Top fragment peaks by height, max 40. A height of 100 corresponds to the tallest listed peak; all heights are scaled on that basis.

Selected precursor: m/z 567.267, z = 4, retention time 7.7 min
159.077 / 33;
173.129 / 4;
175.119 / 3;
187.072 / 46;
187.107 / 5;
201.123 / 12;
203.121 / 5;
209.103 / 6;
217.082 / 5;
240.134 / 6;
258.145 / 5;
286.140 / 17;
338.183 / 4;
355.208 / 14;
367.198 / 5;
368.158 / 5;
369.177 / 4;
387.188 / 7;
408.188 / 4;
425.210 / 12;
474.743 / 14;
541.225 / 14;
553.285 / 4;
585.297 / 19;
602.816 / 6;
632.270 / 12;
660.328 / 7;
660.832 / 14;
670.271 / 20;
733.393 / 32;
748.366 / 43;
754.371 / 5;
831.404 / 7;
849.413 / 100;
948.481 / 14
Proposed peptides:
* EGKEDEASTDVDEKPKETMK (confidence 90%)
Calculated mass: 2265.0318 Da
Explained intensity: 34%
Protein match: Monocarboxylate transporter 1 (Slc16a1, P53986)
Taxon: Mus musculus
Precursor neutral mass: 2265.039 Da
Fragment ions:
ion	m/z
a2	159.077
b2	187.072
y6^2	367.198
b5-H2O	541.225
y9^2	553.285
y10^2	602.816
y11^2	660.328
b6-H2O	670.271
y6	733.393
y13^2	754.371

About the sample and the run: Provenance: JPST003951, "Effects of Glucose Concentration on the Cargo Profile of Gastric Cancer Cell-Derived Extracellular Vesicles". Organism of origin: Mus musculus. Conditions of this sample: strain: GAN-KP gastric cancer cells; material: extracellular vesicles from conditioned medium. Proteins were proteolysed with trypsin. Spectrometer: Q Exactive.